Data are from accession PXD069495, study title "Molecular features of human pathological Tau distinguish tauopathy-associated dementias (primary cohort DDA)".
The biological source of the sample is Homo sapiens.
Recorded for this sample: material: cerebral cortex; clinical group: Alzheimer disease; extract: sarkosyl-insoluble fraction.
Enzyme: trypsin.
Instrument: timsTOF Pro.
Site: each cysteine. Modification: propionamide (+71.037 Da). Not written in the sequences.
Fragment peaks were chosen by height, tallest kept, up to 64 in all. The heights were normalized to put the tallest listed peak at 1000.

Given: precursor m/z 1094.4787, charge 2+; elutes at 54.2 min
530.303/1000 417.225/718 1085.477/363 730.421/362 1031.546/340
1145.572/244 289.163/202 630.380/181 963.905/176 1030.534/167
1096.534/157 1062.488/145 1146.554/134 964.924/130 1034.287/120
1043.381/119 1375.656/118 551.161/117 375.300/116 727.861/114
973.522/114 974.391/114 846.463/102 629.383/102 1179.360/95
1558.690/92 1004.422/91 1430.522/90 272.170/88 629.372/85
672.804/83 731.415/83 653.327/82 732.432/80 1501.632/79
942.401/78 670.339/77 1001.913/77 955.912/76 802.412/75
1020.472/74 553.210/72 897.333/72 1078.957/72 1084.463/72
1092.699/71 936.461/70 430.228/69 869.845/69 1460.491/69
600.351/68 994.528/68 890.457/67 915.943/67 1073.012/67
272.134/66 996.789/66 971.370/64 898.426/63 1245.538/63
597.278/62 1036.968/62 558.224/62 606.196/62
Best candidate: VYCDM[+15.9949]NTEN[+0.9840]GGWTVIQNR (prob. 99%)
Modified residues: oxidation on M5 and deamidation on N9
Precursor mass error: +3.1 ppm
Matched intensity: 44%
Cleavages seen: 9 of 17
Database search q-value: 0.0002
Taxon: Homo sapiens
Peak annotations: 289.163 is y(2); 417.225 is y(3); 530.303 is y(4); 629.372 is y(5); 730.421 is y(6); 973.522 is y(8); 1030.534 is y(9); 1145.572 is y(10); 1375.656 is y(12); 1043.381 is b(8); 272.134 is y(2)-NH3; 1085.477 is prec-H2O²⁺; 551.161 is internal CDM[+15.9949]N